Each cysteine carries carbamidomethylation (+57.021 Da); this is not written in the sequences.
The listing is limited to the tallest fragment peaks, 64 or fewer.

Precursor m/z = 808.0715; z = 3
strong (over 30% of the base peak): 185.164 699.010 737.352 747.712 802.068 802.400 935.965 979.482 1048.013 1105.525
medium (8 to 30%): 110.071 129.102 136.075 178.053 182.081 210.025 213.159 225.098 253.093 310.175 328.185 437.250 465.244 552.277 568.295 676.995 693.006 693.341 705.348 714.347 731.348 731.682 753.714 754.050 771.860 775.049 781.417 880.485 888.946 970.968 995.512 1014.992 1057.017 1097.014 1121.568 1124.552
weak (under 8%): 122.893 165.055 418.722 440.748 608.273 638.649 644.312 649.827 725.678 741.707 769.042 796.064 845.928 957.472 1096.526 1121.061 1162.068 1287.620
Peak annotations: immonium H = 110.071, immonium Y = 136.075, y1 = 182.081, a2 = 185.164, b2 = 213.159, internal-HS = 225.098, internal-DH = 253.093, y2 = 310.175, b3 = 328.185, b8 2+ = 418.722, a4 = 437.250, y7 2+ = 440.748, b4 = 465.244, b5 = 552.277, b11 2+ = 568.295, y10 2+ = 644.312, b12 2+ = 649.827, y18 3+ = 699.010, b13-H2O 2+ = 705.348, b13 2+ = 714.347, y19 3+ = 737.352, b14 2+ = 771.860, y20 3+ = 775.049, y6 = 781.417, precursor-H2O 3+ = 802.068, precursor-NH3 3+ = 802.400, y7 = 880.485, y16 2+ = 935.965, y17-NH3 2+ = 970.968, y17 2+ = 979.482, y8 = 995.512, y18 2+ = 1048.013, b19 2+ = 1057.017, y19-H2O 2+ = 1096.526, y19-NH3 2+ = 1097.014, y19 2+ = 1105.525, b20 2+ = 1121.061, b20 2+ isotope = 1121.568, y9 = 1124.552, y20 2+ = 1162.068, y10 = 1287.620
Likeliest peptide: VIDHSGARLGEYEDVSRVEKY
Match probability: 99%
Mods: none; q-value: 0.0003; Observed mass: 2421.193 Da

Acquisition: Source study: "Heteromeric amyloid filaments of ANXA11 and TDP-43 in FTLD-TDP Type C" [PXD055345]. Source species: Homo sapiens. Protein cleavage by chymotrypsin. Spectra were acquired by HCD fragmentation; the instrument was Q Exactive Plus.